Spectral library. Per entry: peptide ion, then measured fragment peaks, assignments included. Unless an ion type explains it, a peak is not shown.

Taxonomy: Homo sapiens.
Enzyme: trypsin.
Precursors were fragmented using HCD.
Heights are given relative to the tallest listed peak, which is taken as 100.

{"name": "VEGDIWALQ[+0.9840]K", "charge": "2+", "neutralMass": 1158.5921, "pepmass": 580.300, "ms2": [[129.102, 10, "y1-18"], [130.087, 4, "y1-17"], [147.113, 15, "y1"], [159.092, 4, "Imm-W"], [201.123, 80, "a2"], [211.109, 2, "b2-18"], [215.138, 3, "internal LQ[+0.9840]-28"], [229.118, 41, "b2"], [243.133, 4, "internal LQ[+0.9840]"], [258.145, 4, "a3"], [284.088, 3, "internal EGD-18"], [286.139, 5, "b3"], [302.098, 4, "internal EGD"], [371.207, 3, "internal IWA"], [389.240, 15, "y3"], [401.167, 3, "b4"], [460.276, 29, "y4"], [646.354, 30, "y5"], [759.442, 23, "y6"], [931.487, 100, "y8"], [1042.514, 9, "y9-18"], [1060.531, 43, "y9"]]}
Match confidence: probable

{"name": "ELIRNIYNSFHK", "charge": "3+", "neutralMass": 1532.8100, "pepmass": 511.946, "ms2": [[110.072, 29, "Imm-H"], [120.082, 5, "Imm-F"], [129.103, 13, "y1-18"], [136.076, 74, "Imm-Y"], [147.113, 8, "y1"], [200.140, 9, "internal NI-28"], [215.140, 33, "a2"], [228.135, 10, "internal NI"], [243.135, 9, "b2"], [266.163, 19, "y2-18"], [284.173, 28, "y2"], [285.136, 7, "internal FH"], [338.209, 8, "b3-18"], [372.168, 6, "internal SFH"], [431.242, 10, "y3"], [486.212, 12, "internal NSFH"], [494.312, 22, "b4-18"], [500.264, 7, "y4-18"], [518.274, 24, "y4"], [589.810, 12, "y9^2"], [608.354, 100, "b5-18"], [614.308, 7, "y5-18"], [615.292, 16, "y5-17"], [626.365, 26, "b5"], [632.318, 62, "y5"], [646.352, 28, "y10^2"], [702.894, 7, "y11^2"], [711.454, 11, "a6"], [721.439, 45, "b6-18"], [739.449, 23, "b6"], [778.356, 9, "y6-17"], [795.381, 41, "y6"], [884.501, 8, "b7-18"]]}
Match confidence: confident

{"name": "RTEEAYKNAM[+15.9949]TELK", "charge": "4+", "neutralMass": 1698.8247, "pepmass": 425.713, "ms2": [[129.102, 95, "y1-18"], [130.086, 25, "y1-17"], [136.076, 48, "Imm-Y"], [147.113, 34, "y1"], [231.097, 11, "internal TE"], [240.146, 17, "b2-18"], [242.186, 9, "y2-18"], [258.156, 35, "b2"], [260.197, 52, "y2"], [292.165, 12, "internal YK"], [359.203, 26, "a3"], [371.230, 22, "y3-18"], [387.198, 89, "b3"], [389.240, 7, "y3"], [475.752, 16, "y8^2"], [487.739, 6, "b8-18^2"], [488.244, 32, "a4"], [490.287, 32, "y4"], [496.745, 7, "b8^2"], [498.232, 11, "b4-18"], [516.241, 100, "b4"], [523.259, 7, "b9-18^2"], [532.261, 7, "b9^2"], [548.281, 9, "y9-18^2"], [557.283, 12, "y9^2"], [559.284, 7, "a5"], [569.270, 5, "b5-18"], [587.278, 27, "b5"], [592.803, 7, "y10^2"], [644.363, 7, "y6-64"], [708.356, 8, "y6"], [750.341, 20, "b6"], [758.404, 19, "y7-64"], [804.398, 11, "y7-18"], [822.401, 19, "y7"], [878.432, 8, "b7"]]}
Match confidence: confident

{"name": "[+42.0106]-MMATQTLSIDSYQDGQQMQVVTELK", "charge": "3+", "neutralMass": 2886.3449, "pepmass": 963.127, "ms2": [[129.103, 15, "y1-18"], [130.088, 9, "y1-17"], [136.077, 37, "Imm-Y"], [147.114, 28, "y1"], [230.115, 13, "internal TQ"], [260.199, 35, "y2"], [286.124, 17, "internal MAT-18"], [292.132, 10, "internal YQ"], [304.135, 11, "internal MAT"], [305.101, 98, "b2"], [313.153, 10, "internal TQT-18"], [331.164, 12, "internal TQT"], [371.233, 19, "y3-18"], [376.139, 74, "b3"], [389.242, 17, "y3"], [429.176, 10, "internal QDGQ"], [459.176, 31, "b4-18"], [477.187, 55, "b4"], [490.291, 100, "y4"], [587.233, 14, "b5-18"], [589.359, 78, "y5"], [688.284, 63, "b6-18"], [688.430, 39, "y6"], [706.295, 49, "b6"], [752.384, 13, "y13^2"], [801.367, 46, "b7-18"], [816.490, 43, "y7"], [888.409, 14, "b8-18"], [947.530, 55, "y8"], [1058.565, 11, "y9-17"], [1075.592, 49, "y9"], [1260.676, 41, "y11"], [1375.698, 54, "y12"], [1486.730, 10, "y13-17"], [1503.764, 27, "y13"], [1666.816, 9, "y14"]]}
Match confidence: confident

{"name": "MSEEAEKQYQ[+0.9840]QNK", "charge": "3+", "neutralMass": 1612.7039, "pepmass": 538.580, "ms2": [[129.104, 23, "y1-18"], [136.078, 3, "Imm-Y"], [191.088, 17, "a2"], [219.083, 10, "b2"], [244.132, 3, "y2-17"], [261.160, 6, "y2"], [346.128, 4, "internal SEE"], [372.194, 5, "y3-17"], [389.217, 4, "y3"], [518.269, 4, "y4"], [569.289, 15, "y9^2"], [624.805, 12, "y10-18^2"], [633.808, 15, "y10^2"], [681.326, 19, "y5"], [698.334, 16, "y11^2"], [732.847, 5, "y12-18^2"], [733.343, 12, "y12-17^2"], [741.850, 100, "y12^2"], [792.364, 5, "y6-17"], [809.384, 6, "y6"], [937.487, 12, "y7"], [1066.520, 4, "y8"]]}
Match confidence: probable